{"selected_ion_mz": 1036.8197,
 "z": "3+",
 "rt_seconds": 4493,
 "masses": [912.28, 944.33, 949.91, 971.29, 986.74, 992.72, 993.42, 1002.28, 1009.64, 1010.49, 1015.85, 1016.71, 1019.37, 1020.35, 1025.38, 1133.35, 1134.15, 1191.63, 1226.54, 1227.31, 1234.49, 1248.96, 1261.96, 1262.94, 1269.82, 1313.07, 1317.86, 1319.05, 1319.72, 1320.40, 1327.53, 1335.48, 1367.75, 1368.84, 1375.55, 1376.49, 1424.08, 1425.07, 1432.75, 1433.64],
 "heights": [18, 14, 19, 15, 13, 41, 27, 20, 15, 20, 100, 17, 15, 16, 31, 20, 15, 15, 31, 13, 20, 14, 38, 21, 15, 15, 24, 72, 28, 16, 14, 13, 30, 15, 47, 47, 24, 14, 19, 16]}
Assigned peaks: y(11) at 1191.63; y(21) 2+ at 1133.35; y(23) 2+ +AD at 1226.54; y(24) 2+ +A at 1261.96; y(25) 2+ +N at 1319.05; y(26) 2+ +L at 1375.55; y(27) 2+ +D at 1432.75; b(25) 2+ at 1317.86; b(28) 3+ +VIE at 992.72; b(13)-H2O at 1327.53; y(9) or y(19) 2+ at 1019.37
Sequence: M(ox)PDLNAADVEAAMRMVEGTARSMGIVIED 90%
Molecular formula: C127H214N36O46S4; Monoisotopic mass: 3107.4396 Da; Intensity explained: 34%; Source protein: Large ribosomal subunit protein uL11 (rplK, Q06796); Residues: 113-141; Precursor neutral mass: 3107.437 Da; Order taken from the database: M1-P2, A7-D8, V9-G18, T19-I25, V26-E28

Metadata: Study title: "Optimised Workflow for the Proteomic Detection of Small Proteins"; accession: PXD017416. Biological source: Bacillus subtilis subsp. subtilis str. 168. Sample conditions: strain: 168 trp+; material: cells (intracellular proteins); extract: Lys-C digest; method: LTQ Orbitrap Elite, CID. Fragmentation type: CID. Expect fragment mass errors of up to 0.5 m/z.